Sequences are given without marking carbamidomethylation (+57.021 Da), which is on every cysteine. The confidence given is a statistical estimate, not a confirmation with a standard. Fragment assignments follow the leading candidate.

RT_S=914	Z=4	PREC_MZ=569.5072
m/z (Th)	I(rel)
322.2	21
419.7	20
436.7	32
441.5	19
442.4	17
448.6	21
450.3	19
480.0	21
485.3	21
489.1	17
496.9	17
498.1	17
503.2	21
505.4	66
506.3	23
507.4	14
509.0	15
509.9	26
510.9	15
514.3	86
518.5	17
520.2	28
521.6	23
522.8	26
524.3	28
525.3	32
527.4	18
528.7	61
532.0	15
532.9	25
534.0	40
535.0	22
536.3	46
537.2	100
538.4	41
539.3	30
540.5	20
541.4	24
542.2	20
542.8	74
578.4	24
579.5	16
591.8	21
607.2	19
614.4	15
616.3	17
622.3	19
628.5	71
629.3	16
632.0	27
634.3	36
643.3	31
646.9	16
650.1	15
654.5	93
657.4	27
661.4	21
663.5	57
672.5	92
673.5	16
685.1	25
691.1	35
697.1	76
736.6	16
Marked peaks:
643.3  y5
672.5  y11++
736.6  y12++
697.1  y18+++
503.2  b5
663.5  y17+++ or y11-H2O++
ID: DATSQEN[Deamidated]GQSTQQQQPPHHR
Chance of being right: 85%
Competing matches: DATSQENGQ[Deamidated]STQQQQPPHHR (5%)
Modifications: deamidation on N7; Elemental formula: C90H139N33O37; Theoretical neutral mass: 2274.0010 Da; Precursor error: -0.6 ppm; Backbone bonds with an ion: 5 of 19; Stretches of unproven order: D1-A2, T3-Q5, E6-G8, S10-Q15, P16-R20

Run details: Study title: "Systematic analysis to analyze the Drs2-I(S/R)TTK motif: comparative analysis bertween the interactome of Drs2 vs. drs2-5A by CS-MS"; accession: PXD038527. The sample derives from Saccharomyces cerevisiae. The sample: material: cells; treatment: DSSO crosslinking 2.5 mM; extract: GFP-Trap pull-down. Digestion enzyme: trypsin. The fragmentation method was CID, and the measurements were made on LTQ Orbitrap Velos. Fragment m/z values are accurate only to about 0.5.